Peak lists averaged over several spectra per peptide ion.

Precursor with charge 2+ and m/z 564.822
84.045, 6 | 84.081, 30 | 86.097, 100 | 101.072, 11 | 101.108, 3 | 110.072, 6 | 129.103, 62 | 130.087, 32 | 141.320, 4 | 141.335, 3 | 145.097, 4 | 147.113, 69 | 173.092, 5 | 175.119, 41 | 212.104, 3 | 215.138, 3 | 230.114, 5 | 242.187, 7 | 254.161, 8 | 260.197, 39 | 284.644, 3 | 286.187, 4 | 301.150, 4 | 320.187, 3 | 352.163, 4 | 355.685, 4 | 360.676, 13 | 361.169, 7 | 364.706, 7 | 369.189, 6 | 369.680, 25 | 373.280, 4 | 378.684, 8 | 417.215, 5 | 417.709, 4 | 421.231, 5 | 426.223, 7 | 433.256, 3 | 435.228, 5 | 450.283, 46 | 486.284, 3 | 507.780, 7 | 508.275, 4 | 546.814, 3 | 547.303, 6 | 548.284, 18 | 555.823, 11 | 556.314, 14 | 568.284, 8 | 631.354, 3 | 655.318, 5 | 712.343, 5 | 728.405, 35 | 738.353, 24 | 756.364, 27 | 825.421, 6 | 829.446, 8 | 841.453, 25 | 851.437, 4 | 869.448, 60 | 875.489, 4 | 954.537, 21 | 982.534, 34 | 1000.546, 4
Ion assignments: y1 +K = 147.113, y2 +L = 260.197, y3 +L = 373.280, y8 = 875.489, b2 +PR = 254.161, b3 +D = 369.189, b5 +AQ = 568.284, b5^2 = 284.644, b6 +S = 655.318, b7 +T = 756.364, b7^2 = 378.684, b8 +L = 869.448, b8^2 = 435.228, b9 +L = 982.534, y1-H2O = 129.103, y1-NH3 = 130.087, y2-H2O = 242.187, y9-NH3^2 = 507.780, b3-NH3 = 352.163, b7-H2O = 738.353, b7-H2O^2 = 369.680, b8-H2O = 851.437, b8-H2O^2 = 426.223, a8 = 841.453, a9 = 954.537, precursor-H2O^2 = 555.823, precursor-NH3^2 = 556.314, int TL = 215.138, imm Q-NH3 = 84.045, imm K-NH3 = 84.081, imm L/I = 86.097, imm Q = 101.072, imm K = 101.108, y9-NH3^2+i = 508.275
Candidates: {"PRDAQSTLLK": "confident"}
Modified residues: none
Calculated mass: 1127.6299 Da
Backbone bonds with an ion: 7 of 9
Taxon: Escherichia coli

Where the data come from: The sample was obtained from Escherichia coli. For these spectra the fragmentation method was HCD.